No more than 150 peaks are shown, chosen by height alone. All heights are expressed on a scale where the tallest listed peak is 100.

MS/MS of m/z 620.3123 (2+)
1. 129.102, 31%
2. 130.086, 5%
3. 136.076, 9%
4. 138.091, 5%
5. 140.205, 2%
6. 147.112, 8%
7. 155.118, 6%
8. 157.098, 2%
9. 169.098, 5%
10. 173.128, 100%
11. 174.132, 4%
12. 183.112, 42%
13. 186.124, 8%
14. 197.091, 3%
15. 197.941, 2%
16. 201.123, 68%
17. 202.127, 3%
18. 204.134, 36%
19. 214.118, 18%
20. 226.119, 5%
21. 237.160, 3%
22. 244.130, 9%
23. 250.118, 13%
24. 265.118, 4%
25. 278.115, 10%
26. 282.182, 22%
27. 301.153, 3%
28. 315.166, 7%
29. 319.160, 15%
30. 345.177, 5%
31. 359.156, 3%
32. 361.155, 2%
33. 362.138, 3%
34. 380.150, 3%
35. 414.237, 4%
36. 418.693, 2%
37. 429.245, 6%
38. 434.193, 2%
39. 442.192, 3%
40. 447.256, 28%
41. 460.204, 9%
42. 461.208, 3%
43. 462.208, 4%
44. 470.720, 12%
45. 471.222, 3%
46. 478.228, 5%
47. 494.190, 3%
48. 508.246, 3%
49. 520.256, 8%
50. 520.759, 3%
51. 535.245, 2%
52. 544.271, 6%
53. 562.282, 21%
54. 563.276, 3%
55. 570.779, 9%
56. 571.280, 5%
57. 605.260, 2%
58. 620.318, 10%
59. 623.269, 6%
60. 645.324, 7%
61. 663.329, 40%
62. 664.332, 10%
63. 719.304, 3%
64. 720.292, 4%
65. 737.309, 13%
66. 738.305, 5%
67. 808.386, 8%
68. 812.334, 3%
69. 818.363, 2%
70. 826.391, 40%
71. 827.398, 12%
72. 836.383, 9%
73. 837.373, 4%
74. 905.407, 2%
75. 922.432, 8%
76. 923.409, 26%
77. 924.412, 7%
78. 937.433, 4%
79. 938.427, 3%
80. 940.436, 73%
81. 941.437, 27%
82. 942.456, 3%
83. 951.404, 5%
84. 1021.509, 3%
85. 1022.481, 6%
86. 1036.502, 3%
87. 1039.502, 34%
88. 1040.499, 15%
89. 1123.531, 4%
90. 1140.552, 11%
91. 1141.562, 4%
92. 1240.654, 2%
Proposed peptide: VTVNYTDKDGK (near certain)
Mods: none | Molecular formula: C53H86N14O20 | Calculated monoisotopic mass: 1238.6143 Da | Precursor mass error: -3.4 ppm | Matched intensity: 86% | Bonds covered: 10 of 10 | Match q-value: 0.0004 | From protein: Dihydrolipoyl dehydrogenase (odhL, Q1LLP9) | Residues: 256-266 | Organism: Cupriavidus metallidurans | Neutral mass: 1238.610 Da | Residues the ladder does not order: none
Annotation:
* 129.102 = y1-H2O
* 130.086 = y1-NH3
* 136.076 = imm Y
* 147.112 = y1
* 173.128 = a2
* 174.132 = a2 M+1
* 183.112 = b2-H2O
* 186.124 = y2-H2O
* 201.123 = b2
* 202.127 = b2 M+1
* 204.134 = y2
* 214.118 = int VN
* 244.130 = int DK
* 250.118 = int NY-CO
* 265.118 = int YT
* 278.115 = int NY
* 282.182 = b3-H2O
* 301.153 = y3-H2O
* 315.166 = int TVN
* 319.160 = y3
* 345.177 = int TDK
* 359.156 = int DKD
* 414.237 = b4
* 429.245 = y4-H2O
* 447.256 = y4
* 460.204 = int TDKD
* 461.208 = int TDKD M+1
* 462.208 = y8-NH3^2+
* 470.720 = y8^2+
* 471.222 = y8^2+ M+1
* 478.228 = int TVNY
* 494.190 = int NYTD
* 520.256 = y9^2+
* 520.759 = y9^2+ M+1
* 544.271 = y5-H2O
* 562.282 = y5
* 570.779 = y10^2+
* 571.280 = y10^2+ M+1
* 645.324 = y6-H2O
* 663.329 = y6
* 664.332 = y6 M+1
* 808.386 = y7-H2O
* 826.391 = y7
* 827.398 = y7 M+1
* 922.432 = y8-H2O
* 923.409 = y8-NH3
* 924.412 = y8-NH3 M+1
* 940.436 = y8
* 941.437 = y8 M+1
* 1022.481 = y9-NH3
* 1036.502 = b9
* 1039.502 = y9
* 1040.499 = y9 M+1
* 1123.531 = y10-NH3
* 1140.552 = y10
* 1141.562 = y10 M+1

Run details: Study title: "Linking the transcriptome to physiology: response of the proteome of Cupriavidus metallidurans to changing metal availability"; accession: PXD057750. Source species: Cupriavidus metallidurans CH34. The sample: medium: Tris-buffered mineral salt medium with sodium gluconate. Proteins were digested with trypsin. Peptides were fragmented with HCD and the spectra were recorded on Orbitrap Exploris 480.